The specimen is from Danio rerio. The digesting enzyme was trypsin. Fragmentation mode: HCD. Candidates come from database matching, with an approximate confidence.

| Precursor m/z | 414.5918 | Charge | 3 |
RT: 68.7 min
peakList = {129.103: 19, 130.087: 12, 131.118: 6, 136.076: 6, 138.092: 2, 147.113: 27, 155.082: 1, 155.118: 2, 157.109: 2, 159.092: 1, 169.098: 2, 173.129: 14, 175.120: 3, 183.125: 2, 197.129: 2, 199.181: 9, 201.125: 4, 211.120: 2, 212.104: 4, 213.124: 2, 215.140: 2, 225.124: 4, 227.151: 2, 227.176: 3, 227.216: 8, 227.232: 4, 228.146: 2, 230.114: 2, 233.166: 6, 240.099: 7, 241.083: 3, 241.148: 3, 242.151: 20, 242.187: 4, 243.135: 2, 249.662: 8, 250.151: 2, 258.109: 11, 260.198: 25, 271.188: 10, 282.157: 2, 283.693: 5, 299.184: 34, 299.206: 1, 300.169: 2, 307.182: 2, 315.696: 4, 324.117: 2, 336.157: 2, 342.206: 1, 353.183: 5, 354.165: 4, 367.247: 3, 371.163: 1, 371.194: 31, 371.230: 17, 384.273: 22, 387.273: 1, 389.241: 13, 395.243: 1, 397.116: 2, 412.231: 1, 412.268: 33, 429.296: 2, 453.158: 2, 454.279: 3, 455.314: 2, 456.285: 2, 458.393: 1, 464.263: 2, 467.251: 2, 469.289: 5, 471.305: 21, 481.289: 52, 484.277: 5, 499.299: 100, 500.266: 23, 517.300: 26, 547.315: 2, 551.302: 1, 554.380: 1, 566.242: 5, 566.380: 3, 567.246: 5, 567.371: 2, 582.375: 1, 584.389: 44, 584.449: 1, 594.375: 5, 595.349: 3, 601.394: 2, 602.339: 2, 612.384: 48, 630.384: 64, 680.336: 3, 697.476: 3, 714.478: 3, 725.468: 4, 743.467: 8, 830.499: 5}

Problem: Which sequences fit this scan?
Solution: RAALSILQELK (prob. 0.99)

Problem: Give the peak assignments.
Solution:
| m/z | ion |
|---|---|
| 147.113 | y1 |
| 260.198 | y2 |
| 389.241 | y3 |
| 517.300 | y4 |
| 630.384 | y5 |
| 315.696 | y5++ |
| 743.467 | y6 |
| 830.499 | y7 |
| 228.146 | b2 |
| 299.184 | b3 |
| 412.268 | b4 |
| 499.299 | b5 |
| 250.151 | b5++ |
| 612.384 | b6 |
| 725.468 | b7 |
| 129.103 | y1-H2O |
| 130.087 | y1-NH3 |
| 242.187 | y2-H2O |
| 371.230 | y3-H2O |
| 307.182 | y5-NH3++ |
| 211.120 | b2-NH3 |
| 282.157 | b3-NH3 |
| 395.243 | b4-NH3 |
| 481.289 | b5-H2O |
| 241.148 | b5-H2O++ |
| 594.375 | b6-H2O |
| 271.188 | a3 |
| 384.273 | a4 |
| 471.305 | a5 |
| 584.389 | a6 |
| 697.476 | a7 |
| 173.129 | internal-LS-CO |
| 199.181 | internal-IL-CO |
| 201.125 | internal-LS |
| 215.140 | internal-EL-CO |
| 225.124 | internal-EL-H2O |
| 227.176 | internal-IL |
| 230.114 | internal-QE-CO |
| 240.099 | internal-QE-H2O |
| 242.151 | internal-LQ |
| 243.135 | internal-EL |
| 258.109 | internal-QE |
| 353.183 | internal-LQE-H2O |
| 371.194 | internal-LQE |
| 484.277 | internal-ILQE |

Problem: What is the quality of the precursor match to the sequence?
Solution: Error in ppm: +2.6 (calculated m/z 414.5907).

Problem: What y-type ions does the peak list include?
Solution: y1, y2, y3, y4, y5, y6 and y7.

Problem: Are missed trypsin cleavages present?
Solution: 1, after R1.

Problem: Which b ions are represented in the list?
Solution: b2, b3, b4, b5, b6 and b7.